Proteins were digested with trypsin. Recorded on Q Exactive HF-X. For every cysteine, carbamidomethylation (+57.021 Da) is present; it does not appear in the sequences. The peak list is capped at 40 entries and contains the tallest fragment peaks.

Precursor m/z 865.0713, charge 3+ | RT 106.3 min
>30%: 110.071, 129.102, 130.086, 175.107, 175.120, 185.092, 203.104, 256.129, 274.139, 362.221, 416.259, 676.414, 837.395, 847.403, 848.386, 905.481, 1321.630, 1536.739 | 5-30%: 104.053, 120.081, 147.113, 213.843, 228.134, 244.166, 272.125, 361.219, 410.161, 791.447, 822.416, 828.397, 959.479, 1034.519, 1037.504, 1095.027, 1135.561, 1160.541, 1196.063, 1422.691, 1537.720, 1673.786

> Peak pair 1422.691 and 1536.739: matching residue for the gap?
A residue mass of 114.043, that of asparagine (N), matches the observed gap of 114.048.

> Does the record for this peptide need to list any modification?
No, none to report.

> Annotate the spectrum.
y1 at 175.120 | y3 at 416.259 | y5 at 676.414 | y6 at 791.447 | y7 at 905.481 | y8 at 1034.519 | y9 at 1135.561 | y11 at 1321.630 | y12 at 1422.691 | y13 at 1536.739 | y14 at 1673.786 | y14 2+ at 837.395 | y16 2+ at 959.479 | y18 2+ at 1037.504 | y19 2+ at 1095.027 | y20 2+ at 1160.541 | y21 2+ at 1196.063 | b2 at 203.104 | b3 at 274.139 | y14-H2O 2+ at 828.397 | b2-H2O at 185.092 | b3-H2O at 256.129 | a2 at 175.107 | internal DGV at 272.125 | immonium M at 104.053 | immonium H at 110.071 | immonium F at 120.081

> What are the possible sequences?
TTAMDGVMIHNTGETENDFIQIR
Confidence in the match: confident

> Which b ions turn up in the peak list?
b2 and b3.

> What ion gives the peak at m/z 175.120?
What appears at m/z 175.120 is y1, namely the last residue (R), charge 1+.